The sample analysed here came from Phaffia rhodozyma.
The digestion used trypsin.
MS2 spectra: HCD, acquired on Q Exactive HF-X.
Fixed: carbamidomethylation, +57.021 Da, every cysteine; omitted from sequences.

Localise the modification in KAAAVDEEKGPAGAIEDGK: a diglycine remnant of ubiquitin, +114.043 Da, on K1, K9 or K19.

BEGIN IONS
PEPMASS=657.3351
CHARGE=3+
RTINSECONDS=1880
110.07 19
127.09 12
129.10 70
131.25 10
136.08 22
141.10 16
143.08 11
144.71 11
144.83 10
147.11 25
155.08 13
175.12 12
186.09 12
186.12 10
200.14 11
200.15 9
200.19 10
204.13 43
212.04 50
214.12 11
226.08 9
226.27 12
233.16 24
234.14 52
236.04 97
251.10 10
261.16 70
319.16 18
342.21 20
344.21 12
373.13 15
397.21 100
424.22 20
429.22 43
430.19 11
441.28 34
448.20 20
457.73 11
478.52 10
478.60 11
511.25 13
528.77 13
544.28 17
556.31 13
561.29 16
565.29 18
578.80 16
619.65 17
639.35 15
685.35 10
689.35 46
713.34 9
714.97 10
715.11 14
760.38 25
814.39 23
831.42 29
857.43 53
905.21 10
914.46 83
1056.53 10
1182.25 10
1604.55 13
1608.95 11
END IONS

Modified at K9: KAAAVDEEK[GG]GPAGAIEDGK. b4 at 342.21, b5 at 441.28 and b8 at 814.39: consistent with K9, not with K1. ion(s): y7 at 689.35, y9 at 857.43 and y10 at 914.46 | fits: K9 | does not fit: K19.

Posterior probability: 99%
Fragment ions:
127.09,b3-H2O++
129.10,y1-H2O
147.11,y1
186.12,y2-H2O
200.14,b2
204.13,y2
214.12,int AAA
319.16,y3
342.21,b4
429.22,y9++
430.19,y4-H2O
441.28,b5
448.20,y4
457.73,y10++
528.77,b9++
556.31,b6
561.29,y5
578.80,y11++
685.35,b7
689.35,y7
760.38,y8
814.39,b8
857.43,y9
914.46,y10
1056.53,b9